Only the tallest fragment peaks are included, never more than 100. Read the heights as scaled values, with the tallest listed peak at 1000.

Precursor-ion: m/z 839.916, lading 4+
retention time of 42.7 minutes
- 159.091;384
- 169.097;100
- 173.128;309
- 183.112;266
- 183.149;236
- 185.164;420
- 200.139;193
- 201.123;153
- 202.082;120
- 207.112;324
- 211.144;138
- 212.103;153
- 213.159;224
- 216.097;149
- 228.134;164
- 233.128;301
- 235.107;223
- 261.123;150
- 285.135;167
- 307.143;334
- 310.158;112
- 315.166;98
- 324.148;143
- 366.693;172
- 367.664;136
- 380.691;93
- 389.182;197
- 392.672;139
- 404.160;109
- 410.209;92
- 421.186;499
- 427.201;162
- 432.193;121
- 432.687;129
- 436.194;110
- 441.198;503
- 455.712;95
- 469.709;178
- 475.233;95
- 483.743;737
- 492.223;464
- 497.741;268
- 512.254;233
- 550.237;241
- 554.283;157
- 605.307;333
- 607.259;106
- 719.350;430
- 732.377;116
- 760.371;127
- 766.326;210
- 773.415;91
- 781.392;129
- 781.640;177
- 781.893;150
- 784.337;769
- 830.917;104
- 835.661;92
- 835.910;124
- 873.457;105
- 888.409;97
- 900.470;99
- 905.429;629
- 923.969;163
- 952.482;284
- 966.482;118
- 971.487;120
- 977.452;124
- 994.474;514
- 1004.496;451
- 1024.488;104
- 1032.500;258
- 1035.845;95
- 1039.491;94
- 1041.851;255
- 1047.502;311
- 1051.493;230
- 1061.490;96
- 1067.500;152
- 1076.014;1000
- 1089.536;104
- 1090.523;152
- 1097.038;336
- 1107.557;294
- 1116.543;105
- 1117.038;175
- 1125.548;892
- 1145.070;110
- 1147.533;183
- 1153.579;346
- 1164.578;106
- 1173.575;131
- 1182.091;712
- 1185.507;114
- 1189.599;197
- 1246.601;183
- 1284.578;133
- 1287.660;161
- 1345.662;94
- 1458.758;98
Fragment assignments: {"159.091": "Imm-W", "173.128": "internal TV-CO", "183.112": "internal TV-H2O", "183.149": "internal PI-CO", "185.164": "internal IV-CO", "200.139": "internal NL-CO", "201.123": "internal TV", "202.082": "internal SN", "207.112": "a2", "211.144": "internal PI", "212.103": "internal PN", "213.159": "internal IV", "228.134": "internal NL", "235.107": "b2", "307.143": "y2", "392.672": "b7^2", "404.160": "y3-NH3", "421.186": "y3", "432.193": "b8-H2O^2", "432.687": "b8-NH3^2", "436.194": "internal SPNH", "441.198": "b8^2", "492.223": "y4", "497.741": "b9^2", "550.237": "internal PNHSN", "554.283": "b10^2", "605.307": "y5", "719.350": "y6", "766.326": "b7-H2O", "773.415": "y12^2", "781.392": "y26^4", "781.640": "y26^4 13C", "781.893": "y26^4 13C2", "784.337": "b7", "835.661": "precursor-NH3^4", "835.910": "precursor-NH3^4 13C", "888.409": "y7-NH3", "905.429": "y7", "923.969": "y14^2", "952.482": "y15^2", "966.482": "a9", "977.452": "b9-NH3", "994.474": "b9", "1004.496": "y8", "1032.500": "y16^2", "1067.500": "y17-NH3^2", "1076.014": "y17^2", "1090.523": "b10-NH3", "1107.557": "b10", "1116.543": "y18-H2O^2", "1117.038": "y18-NH3^2", "1125.548": "y18^2", "1173.575": "y19-NH3^2", "1182.091": "y19^2"}
Best match: FSPNHSNPIIVSC(cam)GWDRTVK(cam)VWNLANC(cam)K
Match probability: 75%
Next best: nothing close
Observed mass: 3355.635 Da

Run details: Sample from Drosophila melanogaster. Conditions of this sample: material: ovary; genotype: transgenic Zucchini-TurboID; treatment: bait: Zucchini-TurboID; extract: streptavidin-enriched biotinylated peptides. The protease here was trypsin. Setup: Orbitrap Eclipse, HCD.